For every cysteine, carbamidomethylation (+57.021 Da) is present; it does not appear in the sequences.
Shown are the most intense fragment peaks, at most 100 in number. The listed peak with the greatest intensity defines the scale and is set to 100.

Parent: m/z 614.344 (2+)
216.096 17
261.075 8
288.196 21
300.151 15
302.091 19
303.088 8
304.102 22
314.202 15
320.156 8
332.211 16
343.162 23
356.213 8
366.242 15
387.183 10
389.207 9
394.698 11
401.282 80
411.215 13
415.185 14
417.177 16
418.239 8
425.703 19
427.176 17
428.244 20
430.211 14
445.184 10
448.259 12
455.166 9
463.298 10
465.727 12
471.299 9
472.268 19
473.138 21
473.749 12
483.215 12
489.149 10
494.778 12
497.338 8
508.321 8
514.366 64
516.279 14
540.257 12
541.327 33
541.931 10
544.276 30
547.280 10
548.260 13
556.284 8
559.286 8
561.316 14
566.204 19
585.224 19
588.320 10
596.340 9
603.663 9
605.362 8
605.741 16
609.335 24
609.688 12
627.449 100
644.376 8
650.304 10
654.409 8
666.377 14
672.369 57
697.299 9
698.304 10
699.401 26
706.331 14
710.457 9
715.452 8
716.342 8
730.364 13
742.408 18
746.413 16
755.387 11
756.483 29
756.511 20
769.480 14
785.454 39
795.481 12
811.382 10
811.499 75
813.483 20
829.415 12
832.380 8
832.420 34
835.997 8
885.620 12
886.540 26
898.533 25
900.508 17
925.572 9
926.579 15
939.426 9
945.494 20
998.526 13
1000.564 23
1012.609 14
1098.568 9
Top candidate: INDEELLLLR
Confidence: 99%
Chemical formula: C54H94N14O18
Theoretical neutral mass: 1226.6871 Da
Matched intensity: 21%
Bond coverage: 7 of 9
Measured neutral mass: 1226.673 Da
Order not fixed by the main ion series: I1-N2, L9-R10
Identified fragments:
y2	288.196
b3	343.162
y3	401.282
b4-17	455.166
y4-17	497.338
y4	514.366
y5	627.449
b6-17	697.299
y6	756.511
y8	1000.564

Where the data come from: The peptides come from proteins digested with trypsin.